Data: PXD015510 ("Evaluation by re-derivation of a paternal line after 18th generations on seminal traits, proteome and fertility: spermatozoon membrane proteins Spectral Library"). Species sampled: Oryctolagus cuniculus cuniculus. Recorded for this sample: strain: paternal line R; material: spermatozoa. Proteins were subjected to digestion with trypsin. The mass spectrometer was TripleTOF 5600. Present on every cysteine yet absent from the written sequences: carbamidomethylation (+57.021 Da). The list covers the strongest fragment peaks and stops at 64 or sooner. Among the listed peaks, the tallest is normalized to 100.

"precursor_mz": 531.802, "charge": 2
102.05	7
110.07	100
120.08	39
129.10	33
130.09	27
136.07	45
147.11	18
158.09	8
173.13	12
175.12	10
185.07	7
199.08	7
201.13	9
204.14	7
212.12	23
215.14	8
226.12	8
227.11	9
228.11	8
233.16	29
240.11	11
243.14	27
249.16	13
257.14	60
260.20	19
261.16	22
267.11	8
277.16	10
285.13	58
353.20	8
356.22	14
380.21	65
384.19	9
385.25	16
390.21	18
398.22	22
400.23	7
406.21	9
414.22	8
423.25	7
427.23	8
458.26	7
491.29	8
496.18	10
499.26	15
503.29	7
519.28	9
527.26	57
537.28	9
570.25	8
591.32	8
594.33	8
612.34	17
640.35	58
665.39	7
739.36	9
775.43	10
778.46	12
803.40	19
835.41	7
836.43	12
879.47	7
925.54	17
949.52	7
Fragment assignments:
147.11 → y1 +K
260.20 → y2 +L
423.25 → y3 +Y
665.39 → y5 +EL
778.46 → y6 +L
925.54 → y7 +F
285.13 → b2 +HF
398.22 → b3 +L
527.26 → b4 +E
640.35 → b5 +L
803.40 → b6 +Y
129.10 → y1-H2O
130.09 → y1-NH3
380.21 → b3-H2O
257.14 → a2
233.16 → internal FL-CO
261.16 → internal FL
277.16 → internal LY
503.29 → internal FLEL
519.28 → internal LELY
102.05 → Imm-E
110.07 → Imm-H
120.08 → Imm-F
136.07 → Imm-Y
Top hit: HFLELYLK
Confidence: confident
Theoretical neutral mass: 1061.5910 Da
Bonds covered: 7 of 7
Residues whose order the peaks leave open: none